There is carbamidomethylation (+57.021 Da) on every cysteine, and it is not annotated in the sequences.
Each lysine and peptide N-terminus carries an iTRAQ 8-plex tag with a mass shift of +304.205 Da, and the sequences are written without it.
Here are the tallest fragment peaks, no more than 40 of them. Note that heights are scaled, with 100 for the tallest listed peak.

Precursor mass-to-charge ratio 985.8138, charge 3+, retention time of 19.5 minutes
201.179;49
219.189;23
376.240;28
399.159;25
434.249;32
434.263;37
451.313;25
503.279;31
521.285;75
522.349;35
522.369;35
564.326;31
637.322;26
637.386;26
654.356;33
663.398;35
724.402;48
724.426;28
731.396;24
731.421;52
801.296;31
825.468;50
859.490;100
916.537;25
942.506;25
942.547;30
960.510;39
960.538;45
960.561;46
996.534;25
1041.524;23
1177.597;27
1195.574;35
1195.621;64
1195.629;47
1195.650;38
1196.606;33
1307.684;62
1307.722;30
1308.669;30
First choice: ESPLQTPADDGSEEPGSETSDAK, probability 0.99
Mods: only the fixed ones
Molecular formula: C108[13C]14H195N31[15N]2O51
Mass error: +3.6 ppm
Intensity explained: 42%
Backbone bonds with an ion: 12 of 22
Organism: Felis catus
Order not fixed by the main ion series: P3-L4, P7-E14, P15-G16, S17-E18
Labelled peaks:
* 451.313 = y1
* 522.349 = y2
* 637.386 = y3
* 724.426 = y4
* 825.468 = y5
* 1041.524 = y7
* 1195.621 = y9
* 434.249 = b1
* 521.285 = b2
* 731.421 = b4
* 859.490 = b5
* 960.538 = b6
* 1177.597 = y9-18
* 503.279 = b2-18
* 942.506 = b6-18

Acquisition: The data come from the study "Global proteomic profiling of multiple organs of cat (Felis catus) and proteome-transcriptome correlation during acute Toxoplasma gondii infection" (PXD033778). The biological source of the sample is Felis catus. Sample conditions: time: 7 days post-infection. Proteins were proteolysed with trypsin. Data acquired on TripleTOF 5600.